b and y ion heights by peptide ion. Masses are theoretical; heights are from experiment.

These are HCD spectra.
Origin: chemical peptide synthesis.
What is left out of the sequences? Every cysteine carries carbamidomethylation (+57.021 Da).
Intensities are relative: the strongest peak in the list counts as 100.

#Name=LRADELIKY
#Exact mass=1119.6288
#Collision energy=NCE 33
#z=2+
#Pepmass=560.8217
m/z,INTENSITY,Ion
182.081,19,y(1)
270.192,2,b(2)
293.153,11,b(5)^2
310.176,42,y(2)
349.695,2,b(6)^2
423.260,2,y(3)
456.257,13,b(4)
585.299,39,b(5)
665.387,1,y(5)
698.383,88,b(6)
811.467,100,b(7)
939.562,9,b(8)

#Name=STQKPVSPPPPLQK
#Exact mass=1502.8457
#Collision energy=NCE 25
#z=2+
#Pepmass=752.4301
m/z,INTENSITY,Ion
147.113,4,y(1)
189.087,2,b(2)
275.171,3,y(2)
317.146,13,b(3)
388.255,1,y(3)
445.241,12,b(4)
461.753,1,b(9)^2
485.308,4,y(4)
510.280,2,b(10)^2
530.313,2,y(10)^2
542.293,3,b(5)
582.361,5,y(5)
594.361,14,y(11)^2
641.362,9,b(6)
658.390,6,y(12)^2
679.414,5,y(6)
728.394,16,b(7)
776.466,34,y(7)
825.446,2,b(8)
863.499,12,y(8)
922.499,3,b(9)
962.567,2,y(9)
1019.552,2,b(10)
1059.620,100,y(10)
1187.715,5,y(11)
1229.689,5,b(12)
1357.747,2,b(13)

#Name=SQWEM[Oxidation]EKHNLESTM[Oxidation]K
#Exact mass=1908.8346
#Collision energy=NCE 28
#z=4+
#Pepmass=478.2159
m/z,INTENSITY,Ion
147.113,12,y(1)
216.098,58,b(2)
294.148,8,y(2)
362.681,1,y(6)^2
395.196,7,y(3)
433.864,2,b(10)^3
460.548,2,y(11)^3
482.228,43,y(4)
488.232,8,y(8)^2
503.562,11,y(12)^3
552.279,5,y(9)^2
565.589,100,y(13)^3
593.751,10,b(9)^2
608.275,5,y(14)^3
611.271,39,y(5)
616.801,5,y(10)^2
690.318,25,y(11)^2
724.355,11,y(6)
754.840,23,y(12)^2
838.398,8,y(7)

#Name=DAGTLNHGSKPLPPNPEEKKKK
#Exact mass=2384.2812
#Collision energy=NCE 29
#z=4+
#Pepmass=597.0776
m/z,INTENSITY,Ion
147.113,14,y(1)
187.071,32,b(2)
244.093,11,b(3)
275.208,5,y(2)
345.140,5,b(4)
398.900,3,y(10)^3
443.771,19,y(7)^2
468.945,5,y(12)^3
549.319,5,y(9)^2
575.957,8,b(17)^3
597.846,89,y(10)^2
605.348,5,y(16)^3
643.362,16,y(17)^3
660.440,5,y(5)
681.057,24,y(18)^3
693.362,3,b(14)^2
702.914,16,y(12)^2
714.739,16,y(19)^3
733.746,100,y(20)^3
747.066,3,b(21)^3
750.384,11,b(15)^2
838.988,3,y(15)^2
853.380,3,b(9)
886.536,14,y(7)
981.475,3,b(10)
1097.631,5,y(9)
1194.684,3,y(10)

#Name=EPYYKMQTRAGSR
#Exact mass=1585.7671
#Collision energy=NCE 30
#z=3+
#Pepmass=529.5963
m/z,INTENSITY,Ion
175.119,5,y(1)
227.103,2,b(2)
319.172,2,y(3)
324.183,4,y(6)^2
388.212,17,y(7)^2
390.210,4,y(4)
453.732,73,y(8)^2
517.780,100,y(9)^2
599.311,77,y(10)^2
663.319,2,b(11)^2
680.843,66,y(11)^2
706.835,3,b(12)^2
729.370,3,y(12)^2

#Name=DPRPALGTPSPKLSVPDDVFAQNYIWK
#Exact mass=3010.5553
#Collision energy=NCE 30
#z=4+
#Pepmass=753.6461
m/z,INTENSITY,Ion
147.113,15,y(1)
213.087,6,b(2)
333.192,39,y(2)
369.188,5,b(3)
404.719,3,b(8)^2
426.224,5,y(6)^2
446.276,13,y(3)
461.743,5,y(7)^2
535.277,10,y(8)^2
609.340,14,y(4)
648.346,2,b(19)^3
650.362,4,b(6)
665.878,3,b(13)^2
697.369,2,b(20)^3
707.383,5,b(7)
723.382,25,y(5)
748.364,5,y(12)^2
758.928,26,b(15)^2
763.734,4,b(22)^3
807.454,9,b(16)^2
808.431,18,b(8)
851.441,40,y(6)
856.103,1,b(24)^3
864.968,91,b(17)^2
905.484,12,b(9)
922.478,100,y(7)
972.015,20,b(19)^2
992.516,11,b(10)
1045.549,3,b(20)^2
1069.547,46,y(8)
1145.097,2,b(22)^2
1168.615,1,y(9)
1283.651,2,b(24)^2

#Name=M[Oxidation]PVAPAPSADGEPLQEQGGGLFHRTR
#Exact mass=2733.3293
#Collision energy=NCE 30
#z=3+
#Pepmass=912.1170
m/z,INTENSITY,Ion
175.119,3,y(1)
245.095,25,b(2)
344.164,33,b(3)
415.201,31,b(4)
564.805,2,y(10)^2
583.291,3,b(6)
798.424,14,y(14)^2
891.456,59,y(16)^2
948.969,3,y(17)^2
984.488,3,y(18)^2
1028.004,4,y(19)^2
1076.530,32,y(20)^2
1112.049,10,y(21)^2
1128.602,1,y(10)
1160.575,100,y(22)^2
1196.094,32,y(23)^2
1245.628,7,y(24)^2
1294.154,2,y(25)^2